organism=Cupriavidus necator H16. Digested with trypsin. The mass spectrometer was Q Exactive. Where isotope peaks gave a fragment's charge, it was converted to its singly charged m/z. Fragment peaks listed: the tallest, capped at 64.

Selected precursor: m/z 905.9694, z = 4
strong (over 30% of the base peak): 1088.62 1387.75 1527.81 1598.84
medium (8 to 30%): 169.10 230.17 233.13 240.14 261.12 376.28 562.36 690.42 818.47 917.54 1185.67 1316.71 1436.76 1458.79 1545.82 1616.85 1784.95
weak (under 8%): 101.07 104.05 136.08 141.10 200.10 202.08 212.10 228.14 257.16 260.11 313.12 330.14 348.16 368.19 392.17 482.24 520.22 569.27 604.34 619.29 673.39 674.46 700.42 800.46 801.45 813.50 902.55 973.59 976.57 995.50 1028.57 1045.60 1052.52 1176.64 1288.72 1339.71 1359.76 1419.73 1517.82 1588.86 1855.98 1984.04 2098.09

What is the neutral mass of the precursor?
Neutral mass: 3619.848 Da; formula: (m/z − 1.00728) × 4.

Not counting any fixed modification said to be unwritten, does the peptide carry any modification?
Yes, specifically a TMT 6/10/11-plex tag on the N-terminus, a TMT 6/10/11-plex tag on K2 and a TMT 6/10/11-plex tag on K27.

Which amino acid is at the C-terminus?
K (lysine).

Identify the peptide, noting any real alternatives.
#1 [TMT6plex]-SK[TMT6plex]PMADPMAASAPAAQNSPYMQVQQWK[TMT6plex] (confident, 99%)

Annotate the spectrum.
101.07: immonium Q; 104.05: immonium M; 136.08: immonium Y; 141.10: int. AP-CO; 169.10: int. AP; 200.10: int. AQ; 202.08: int. NS; 228.14: int. QV; 230.17: whole tag; 233.13: int. PY-CO; 240.14: int. APA; 260.11: int. MQ; 261.12: int. PY; 330.14: int. QNS; 348.16: int. SPY; 368.19: int. PAAQ; 376.28: y1; 392.17: int. PYM; 482.24: int. PAAQN; 520.22: int. PYMQ; 562.36: y2; 569.27: int. PAAQNS; 619.29: int. PYMQV; 673.39: y3-NH3; 674.46: b2; 690.42: y3; 800.46: y4-H2O; 801.45: y4-NH3; 818.47: y4; 902.55: b4; 917.54: y5; 973.59: b5; 1028.57: y6-NH3; 1045.60: y6; 1088.62: b6; 1176.64: y7; 1185.67: b7; 1288.72: a8; 1316.71: b8; 1339.71: y8; 1359.76: a9; 1387.75: b9; 1419.73: y9-NH3; 1436.76: y9; 1458.79: b10; 1517.82: a11; 1527.81: b11-H2O; 1545.82: b11; 1588.86: a12; 1598.84: b12-H2O; 1616.85: b12; 1784.95: b14; 1855.98: b15; 1984.04: b16; 2098.09: b17

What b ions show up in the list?
b2, b4, b5, b6, b7, b8, b9, b10, b11, b12, b14, b15, b16 and b17.

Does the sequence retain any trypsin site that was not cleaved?
None were missed.